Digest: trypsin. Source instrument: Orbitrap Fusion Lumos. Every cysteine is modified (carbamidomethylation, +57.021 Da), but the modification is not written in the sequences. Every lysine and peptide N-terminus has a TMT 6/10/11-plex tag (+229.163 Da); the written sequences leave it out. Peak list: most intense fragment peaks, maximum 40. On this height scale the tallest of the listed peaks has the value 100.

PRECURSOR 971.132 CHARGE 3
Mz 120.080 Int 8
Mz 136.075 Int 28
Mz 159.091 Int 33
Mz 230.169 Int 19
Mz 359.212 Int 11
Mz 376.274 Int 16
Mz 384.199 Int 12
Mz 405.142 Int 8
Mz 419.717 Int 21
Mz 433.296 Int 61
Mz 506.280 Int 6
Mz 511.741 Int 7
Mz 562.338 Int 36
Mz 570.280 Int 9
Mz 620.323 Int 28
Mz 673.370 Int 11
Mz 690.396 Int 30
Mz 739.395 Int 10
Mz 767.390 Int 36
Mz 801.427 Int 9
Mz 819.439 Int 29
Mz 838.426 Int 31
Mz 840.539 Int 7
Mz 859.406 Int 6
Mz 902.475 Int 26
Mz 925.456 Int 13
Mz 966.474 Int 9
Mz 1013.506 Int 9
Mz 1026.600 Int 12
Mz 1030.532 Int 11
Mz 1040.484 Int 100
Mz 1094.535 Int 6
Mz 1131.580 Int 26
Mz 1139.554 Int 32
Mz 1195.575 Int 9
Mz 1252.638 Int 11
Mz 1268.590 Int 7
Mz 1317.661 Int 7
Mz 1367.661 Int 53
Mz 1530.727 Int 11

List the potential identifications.
EFNFASDVLDYWTQM(ox)EQEGK, almost certain

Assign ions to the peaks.
376.274 -> y1 +K; 433.296 -> y2 +G; 562.338 -> y3 +E; 690.396 -> y4 +Q; 819.439 -> y5 +E; 966.474 -> y6 +M(ox); 1094.535 -> y7 +Q; 1195.575 -> y8 +T; 359.212 -> b1 +E; 506.280 -> b2 +F; 620.323 -> b3 +N; 767.390 -> b4 +F; 838.426 -> b5 +A; 925.456 -> b6 +S; 1040.484 -> b7 +D; 1139.554 -> b8 +V; 1252.638 -> b9 +L; 1367.661 -> b10 +D; 1530.727 -> b11 +Y; 673.370 -> y4-NH3; 801.427 -> y5-H2O; 902.475 -> y6-CH4SO; 1030.532 -> y7-CH4SO; 1131.580 -> y8-CH4SO; 1317.661 -> y9-CH4SO; 739.395 -> a4; 405.142 -> int(QM(ox)E); 120.080 -> imm(F); 136.075 -> imm(Y); 159.091 -> imm(W); 230.169 -> whole tag

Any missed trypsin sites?
No missed sites.

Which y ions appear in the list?
y1, y2, y3, y4, y5, y6, y7 and y8.

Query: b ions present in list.
b1, b2, b3, b4, b5, b6, b7, b8, b9, b10 and b11.